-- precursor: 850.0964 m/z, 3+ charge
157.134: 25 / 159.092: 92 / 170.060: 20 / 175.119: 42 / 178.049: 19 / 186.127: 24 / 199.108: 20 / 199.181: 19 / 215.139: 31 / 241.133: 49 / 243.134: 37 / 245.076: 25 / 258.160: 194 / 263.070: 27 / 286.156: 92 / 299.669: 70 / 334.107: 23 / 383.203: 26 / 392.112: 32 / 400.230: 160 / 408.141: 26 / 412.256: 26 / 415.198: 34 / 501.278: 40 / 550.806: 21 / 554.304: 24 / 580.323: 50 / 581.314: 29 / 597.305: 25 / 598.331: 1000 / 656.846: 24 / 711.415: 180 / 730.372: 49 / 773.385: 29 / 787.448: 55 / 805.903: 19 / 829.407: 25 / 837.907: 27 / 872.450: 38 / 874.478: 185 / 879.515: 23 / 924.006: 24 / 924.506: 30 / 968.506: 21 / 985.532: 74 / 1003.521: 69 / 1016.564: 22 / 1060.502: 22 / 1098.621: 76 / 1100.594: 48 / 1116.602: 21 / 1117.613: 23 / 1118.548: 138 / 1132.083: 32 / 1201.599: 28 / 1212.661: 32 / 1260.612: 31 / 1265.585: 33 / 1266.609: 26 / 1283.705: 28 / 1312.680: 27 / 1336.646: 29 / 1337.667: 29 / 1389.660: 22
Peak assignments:
598.331  y5+
258.160  a2+
874.478  y7+
711.415  y6+
400.230  y3+
1118.548  y9+
159.092  Imm-W
286.156  b2+
1098.621  b9+
985.532  b8+
299.669  y5++
1003.521  y8+
580.323  y5-H2O+
175.119  y1+
501.278  y4+
872.450  b7+
243.134  EL internal
415.198  b3+
1265.585  y10+
392.112  M[+15.9949]DE internal
1212.661  b10+
215.139  EL-CO internal
773.385  b13++
1283.705  b11+
837.907  b14++
263.070  M[+15.9949]D internal
383.203  y3-NH3+
408.141  DEY internal
412.256  LLNA internal
245.076  DE internal
597.305  b5-H2O+
334.107  AM[+15.9949]D internal
968.506  b8-NH3+
199.108  PT internal
Suggested sequence: WVESIKELLNAM[+15.9949]DEYIPTPQR (very strong, 99%)
PTMs: oxidation on M12 | Precursor error: -0.2 ppm | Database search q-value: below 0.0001 | Source protein: Elongation factor Tu (tufA, O66429) | Species: Aquifex aeolicus | Precursor neutral mass: 2547.267 Da

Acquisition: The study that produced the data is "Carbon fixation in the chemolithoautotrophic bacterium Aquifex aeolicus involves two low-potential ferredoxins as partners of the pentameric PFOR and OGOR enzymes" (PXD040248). Sample origin: Aquifex aeolicus. Shotgun proteomic profiling of the chemolithoautotrophic hyperthermophile Aquifex aeolicus grown on hydrogen, thiosulfate and CO2, to check which carbon fixation enzymes (reverse TCA cycle, putative Wood-Ljungdahl-like pathway) are produced. These two runs are duplicate total-protein extracts prepared with the S-Trap method; there is no experimental contrast. Conditions of this sample: strain: VF5; material: cells; medium: SME mineral medium with H2/CO2 and thiosulfate; time: late exponential phase; extract: soluble fraction. Proteins were cut into peptides with trypsin. Instrument used: Q Exactive. Fragmentation used: HCD.